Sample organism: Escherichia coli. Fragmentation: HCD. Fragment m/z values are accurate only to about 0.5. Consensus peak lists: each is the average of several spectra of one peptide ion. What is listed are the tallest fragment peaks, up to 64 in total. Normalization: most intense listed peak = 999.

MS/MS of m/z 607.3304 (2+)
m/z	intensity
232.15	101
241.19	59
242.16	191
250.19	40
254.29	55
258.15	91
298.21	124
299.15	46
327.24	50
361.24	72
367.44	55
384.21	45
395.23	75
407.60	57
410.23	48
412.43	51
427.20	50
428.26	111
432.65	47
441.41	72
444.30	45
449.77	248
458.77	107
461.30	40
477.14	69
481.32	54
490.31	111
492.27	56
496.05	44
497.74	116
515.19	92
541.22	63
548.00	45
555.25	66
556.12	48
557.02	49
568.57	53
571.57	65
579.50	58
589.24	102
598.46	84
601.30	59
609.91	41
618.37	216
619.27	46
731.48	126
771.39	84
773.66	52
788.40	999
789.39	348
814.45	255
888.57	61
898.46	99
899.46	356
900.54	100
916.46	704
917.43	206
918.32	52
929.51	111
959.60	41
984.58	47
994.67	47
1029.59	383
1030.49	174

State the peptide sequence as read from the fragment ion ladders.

The precursor's neutral mass is 1212.646 Da, given m/z 607.3304 and charge 2+.

y series (read from the C-terminus; start 19.018, water plus a proton):
y2 232.15: +213.13 = possibly G + R, or N + V
y3 361.24: +129.09 = E
y4 490.31: +129.07 = E
y5 618.37: +128.06 = K/Q
y6 731.48: +113.11 = L/I
y7 788.40: +56.92 = G
y8 916.46: +128.06 = K/Q
y9 1029.59: +113.13 = L/I
MH+ - last y ion: 184.06 = possibly A + L/I, or P + S

Partial sequence: [184.06 Da]L(K/Q)GL(K/Q)EE[213.13 Da]. Leu and Ile weigh the same, so both are written L.

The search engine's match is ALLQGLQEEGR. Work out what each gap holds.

- AL: calculated 184.121, observed 184.06
- GR: calculated 213.123, observed 213.13
The whole peptide comes to 1212.646 Da, against 1212.646 measured.

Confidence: 0.99
Peak assignments:
232.15  y2
298.21  b3
361.24  y3
449.77  y8-H2O^2
458.77  y8^2
490.31  y4
598.46  precursor-H2O^2
601.30  y5-NH3
618.37  y5
619.27  y5 iso1
731.48  y6
771.39  y7-NH3
788.40  y7
789.39  y7 iso1
898.46  y8-H2O
899.46  y8-NH3
900.54  y8-NH3 iso1
916.46  y8
917.43  y8 iso1
1029.59  y9
1030.49  y9 iso1